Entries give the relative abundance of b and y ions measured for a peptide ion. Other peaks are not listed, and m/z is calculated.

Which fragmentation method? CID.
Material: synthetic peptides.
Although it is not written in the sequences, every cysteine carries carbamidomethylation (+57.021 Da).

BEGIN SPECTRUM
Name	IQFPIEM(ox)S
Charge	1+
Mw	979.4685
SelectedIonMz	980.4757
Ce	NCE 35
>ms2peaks
	382.128 ... 3.0 "y3"
	389.218 ... 1.0 "b3"
	592.265 ... 100.0 "y5"
	599.355 ... 7.0 "b5"
	728.398 ... 20.0 "b6"
	739.333 ... 95.0 "y6"
	867.392 ... 1.0 "y7"
	875.433 ... 31.0 "b7"
END SPECTRUM

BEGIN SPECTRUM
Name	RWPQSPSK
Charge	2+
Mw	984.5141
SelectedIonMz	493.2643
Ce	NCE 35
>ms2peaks
	147.113 ... 7.0 "y1"
	234.145 ... 12.0 "y2"
	284.653 ... 6.0 "b4^2"
	328.169 ... 4.0 "b5^2"
	331.198 ... 58.0 "y3"
	343.188 ... 25.0 "b2"
	376.696 ... 3.0 "b6^2"
	415.214 ... 2.0 "y7^2"
	418.230 ... 27.0 "y4"
	420.212 ... 3.0 "b7^2"
	440.240 ... 3.0 "b3"
	546.288 ... 2.0 "y5"
	568.299 ... 47.0 "b4"
	643.341 ... 34.0 "y6"
	655.331 ... 100.0 "b5"
	752.384 ... 3.0 "b6"
	829.420 ... 23.0 "y7"
	839.416 ... 51.0 "b7"
END SPECTRUM

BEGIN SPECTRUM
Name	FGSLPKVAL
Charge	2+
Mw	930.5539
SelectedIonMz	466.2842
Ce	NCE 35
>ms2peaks
	132.102 ... 2.0 "y1"
	203.139 ... 8.0 "y2"
	205.097 ... 12.0 "b2"
	264.181 ... 8.0 "y5^2"
	292.129 ... 11.0 "b3"
	302.207 ... 2.0 "y3"
	364.239 ... 2.0 "y7^2"
	365.218 ... 1.0 "b7^2"
	400.737 ... 16.0 "b8^2"
	405.213 ... 29.0 "b4"
	430.302 ... 2.0 "y4"
	502.266 ... 2.0 "b5"
	527.355 ... 100.0 "y5"
	630.361 ... 2.0 "b6"
	640.439 ... 9.0 "y6"
	727.471 ... 26.0 "y7"
	729.429 ... 12.0 "b7"
	784.493 ... 6.0 "y8"
	800.466 ... 34.0 "b8"
END SPECTRUM

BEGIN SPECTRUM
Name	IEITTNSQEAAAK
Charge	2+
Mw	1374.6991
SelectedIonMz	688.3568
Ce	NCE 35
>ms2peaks
	218.150 ... 7.0 "y2"
	243.134 ... 35.0 "b2"
	289.187 ... 7.0 "y3"
	356.218 ... 21.0 "b3"
	360.224 ... 7.0 "y4"
	409.704 ... 3.0 "y8^2"
	457.266 ... 12.0 "b4"
	460.228 ... 5.0 "y9^2"
	489.267 ... 8.0 "y5"
	510.751 ... 4.0 "y10^2"
	558.313 ... 26.0 "b5"
	567.293 ... 56.0 "y11^2"
	617.325 ... 14.0 "y6"
	631.815 ... 11.0 "y12^2"
	672.356 ... 12.0 "b6"
	704.357 ... 31.0 "y7"
	759.388 ... 4.0 "b7"
	818.400 ... 55.0 "y8"
	887.447 ... 3.0 "b8"
	919.448 ... 63.0 "y9"
	1016.490 ... 6.0 "b9"
	1020.496 ... 100.0 "y10"
	1087.527 ... 7.0 "b10"
	1133.580 ... 57.0 "y11"
	1158.564 ... 11.0 "b11"
	1229.601 ... 10.0 "b12"
	1262.622 ... 2.0 "y12"
END SPECTRUM

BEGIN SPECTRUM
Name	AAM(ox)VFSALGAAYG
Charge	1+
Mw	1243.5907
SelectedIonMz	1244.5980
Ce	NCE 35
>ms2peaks
	694.323 ... 2.0 "b7"
	807.407 ... 10.0 "b8"
	864.428 ... 12.0 "b9"
	935.466 ... 36.0 "b10"
	1006.503 ... 79.0 "b11"
	1169.566 ... 100.0 "b12"
END SPECTRUM

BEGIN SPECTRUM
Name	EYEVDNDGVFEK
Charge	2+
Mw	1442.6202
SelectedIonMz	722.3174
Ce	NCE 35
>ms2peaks
	276.155 ... 6.0 "y2"
	293.113 ... 4.0 "b2"
	404.695 ... 36.0 "y7^2"
	422.156 ... 8.0 "b3"
	423.224 ... 46.0 "y3"
	511.743 ... 3.0 "y9^2"
	521.224 ... 4.0 "b4"
	522.292 ... 4.0 "y4"
	576.264 ... 4.0 "y10^2"
	579.314 ... 15.0 "y5"
	636.251 ... 3.0 "b5"
	657.796 ... 2.0 "y11^2"
	694.341 ... 14.0 "y6"
	808.384 ... 26.0 "y7"
	865.321 ... 2.0 "b7"
	923.411 ... 100.0 "y8"
	1021.411 ... 6.0 "b9"
	1022.479 ... 40.0 "y9"
	1151.521 ... 20.0 "y10"
	1168.479 ... 2.0 "b10"
	1297.522 ... 3.0 "b11"
END SPECTRUM

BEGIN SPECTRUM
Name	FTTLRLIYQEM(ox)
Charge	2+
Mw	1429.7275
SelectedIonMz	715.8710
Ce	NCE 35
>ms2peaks
	295.096 ... 9.0 "y2"
	423.154 ... 11.0 "y3"
	484.747 ... 2.0 "y7^2"
	568.827 ... 7.0 "b9^2"
	586.218 ... 72.0 "y4"
	591.813 ... 4.0 "y9^2"
	619.356 ... 10.0 "b5"
	633.348 ... 9.0 "b10^2"
	642.337 ... 5.0 "y10^2"
	699.302 ... 13.0 "y5"
	732.440 ... 9.0 "b6"
	812.386 ... 6.0 "y6"
	845.524 ... 100.0 "b7"
	968.487 ... 4.0 "y7"
	1008.588 ... 44.0 "b8"
	1081.571 ... 2.0 "y8"
	1136.646 ... 30.0 "b9"
	1182.619 ... 3.0 "y9"
	1265.689 ... 13.0 "b10"
END SPECTRUM

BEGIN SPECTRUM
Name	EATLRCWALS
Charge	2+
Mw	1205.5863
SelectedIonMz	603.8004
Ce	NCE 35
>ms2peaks
	201.087 ... 1.0 "b2"
	219.134 ... 4.0 "y2"
	286.164 ... 4.0 "b5^2"
	302.135 ... 1.0 "b3"
	396.695 ... 1.0 "y6^2"
	415.219 ... 41.0 "b4"
	453.237 ... 4.0 "y7^2"
	459.219 ... 2.0 "b7^2"
	476.250 ... 2.0 "y4"
	494.737 ... 17.0 "b8^2"
	503.761 ... 3.0 "y8^2"
	539.279 ... 5.0 "y9^2"
	551.279 ... 100.0 "b9^2"
	571.320 ... 3.0 "b5"
	636.281 ... 1.0 "y5"
	731.350 ... 2.0 "b6"
	792.382 ... 3.0 "y6"
	917.430 ... 5.0 "b7"
	988.467 ... 18.0 "b8"
	1006.514 ... 1.0 "y8"
END SPECTRUM

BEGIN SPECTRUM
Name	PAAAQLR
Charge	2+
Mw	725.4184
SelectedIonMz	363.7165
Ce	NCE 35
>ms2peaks
	169.097 ... 34.0 "b2"
	175.119 ... 5.0 "y1"
	240.134 ... 13.0 "b3"
	288.203 ... 5.0 "y2"
	311.171 ... 5.0 "b4"
	416.262 ... 12.0 "y3"
	439.230 ... 2.0 "b5"
	487.299 ... 24.0 "y4"
	552.314 ... 2.0 "b6"
	558.336 ... 100.0 "y5"
	629.373 ... 39.0 "y6"
END SPECTRUM

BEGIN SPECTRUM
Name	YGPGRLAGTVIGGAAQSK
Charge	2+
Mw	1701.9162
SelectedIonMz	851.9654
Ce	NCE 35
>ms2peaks
	362.203 ... 8.6 "y3"
	433.241 ... 17.1 "y4"
	486.767 ... 5.7 "b10^2"
	504.278 ... 5.7 "y5"
	530.293 ... 2.9 "y12^2"
	531.267 ... 11.4 "b5"
	543.309 ... 5.7 "b11^2"
	561.299 ... 11.4 "y6"
	571.819 ... 5.7 "b12^2"
	586.835 ... 5.7 "y13^2"
	600.330 ... 8.6 "b13^2"
	618.321 ... 60.0 "y7"
	635.849 ... 8.6 "b14^2"
	644.352 ... 14.3 "b6"
	664.886 ... 8.6 "y14^2"
	671.367 ... 11.4 "b15^2"
	693.397 ... 11.4 "y15^2"
	715.389 ... 31.4 "b7"
	731.405 ... 31.4 "y8"
	735.397 ... 11.4 "b16^2"
	741.923 ... 42.8 "y16^2"
	770.434 ... 34.3 "y17^2"
	772.410 ... 20.0 "b8"
	778.913 ... 28.6 "b17^2"
	830.473 ... 68.6 "y9"
	873.458 ... 14.3 "b9"
	931.521 ... 5.7 "y10"
	972.526 ... 45.7 "b10"
	988.542 ... 25.7 "y11"
	1059.579 ... 34.3 "y12"
	1085.610 ... 100.0 "b11"
	1142.632 ... 25.7 "b12"
	1172.663 ... 11.4 "y13"
	1199.653 ... 14.3 "b13"
	1270.690 ... 34.3 "b14"
	1341.727 ... 51.4 "b15"
	1385.786 ... 2.9 "y15"
	1469.786 ... 28.6 "b16"
	1556.818 ... 11.4 "b17"
END SPECTRUM

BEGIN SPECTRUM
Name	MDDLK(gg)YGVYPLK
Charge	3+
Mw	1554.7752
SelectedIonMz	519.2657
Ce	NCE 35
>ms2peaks
	247.075 ... 11.0 "b2"
	260.197 ... 7.0 "y2"
	260.660 ... 11.0 "y4^2"
	310.194 ... 4.0 "y5^2"
	338.705 ... 11.0 "y6^2"
	357.250 ... 30.0 "y3"
	359.165 ... 24.0 "b5^2"
	362.102 ... 15.0 "b3"
	420.237 ... 53.0 "y7^2"
	440.697 ... 26.0 "b6^2"
	469.208 ... 16.0 "b7^2"
	475.186 ... 29.0 "b4"
	541.306 ... 13.0 "y8^2"
	597.848 ... 13.0 "y9^2"
	600.274 ... 6.0 "b9^2"
	619.381 ... 33.0 "y5"
	648.800 ... 5.0 "b10^2"
	655.361 ... 50.0 "y10^2"
	676.403 ... 84.0 "y6"
	705.342 ... 7.0 "b11^2"
	712.875 ... 100.0 "y11^2"
	717.324 ... 27.0 "b5"
	839.466 ... 38.0 "y7"
	880.387 ... 8.0 "b6"
	937.408 ... 4.0 "b7"
	1036.477 ... 2.0 "b8"
END SPECTRUM

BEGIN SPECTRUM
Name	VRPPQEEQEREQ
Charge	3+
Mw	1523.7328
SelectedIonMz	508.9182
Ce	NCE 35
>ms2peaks
	147.076 ... 2.0 "y1"
	256.177 ... 57.0 "b2"
	276.119 ... 9.0 "y2"
	289.674 ... 15.0 "b5^2"
	345.164 ... 13.0 "y5^2"
	353.230 ... 3.0 "b3"
	354.195 ... 22.0 "b6^2"
	409.686 ... 16.0 "y6^2"
	418.717 ... 69.0 "b7^2"
	432.220 ... 23.0 "y3"
	450.282 ... 2.0 "b4"
	474.207 ... 8.0 "y7^2"
	482.746 ... 44.0 "b8^2"
	538.236 ... 2.0 "y8^2"
	547.267 ... 17.0 "b9^2"
	561.263 ... 41.0 "y4"
	578.341 ... 21.0 "b5"
	586.763 ... 2.0 "y9^2"
	625.318 ... 14.0 "b10^2"
	635.289 ... 100.0 "y10^2"
	689.321 ... 73.0 "y5"
	707.383 ... 14.0 "b6"
	713.339 ... 4.0 "y11^2"
	818.364 ... 10.0 "y6"
	836.426 ... 7.0 "b7"
	947.406 ... 9.0 "y7"
END SPECTRUM

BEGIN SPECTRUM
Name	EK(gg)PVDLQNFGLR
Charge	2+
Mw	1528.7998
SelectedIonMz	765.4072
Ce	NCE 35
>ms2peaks
	345.224 ... 3.0 "y3"
	372.188 ... 30.0 "b2"
	462.743 ... 3.0 "b7^2"
	492.293 ... 3.0 "y4"
	568.309 ... 2.0 "b4"
	579.817 ... 4.0 "y10^2"
	606.336 ... 6.0 "y5"
	683.336 ... 10.0 "b5"
	734.394 ... 7.0 "y6"
	796.420 ... 2.0 "b6"
	847.478 ... 19.0 "y7"
	924.479 ... 2.0 "b7"
	962.505 ... 8.0 "y8"
	1038.521 ... 1.0 "b8"
	1061.574 ... 2.0 "y9"
	1158.627 ... 100.0 "y10"
	1185.590 ... 1.0 "b9"
	1355.695 ... 1.0 "b11"
END SPECTRUM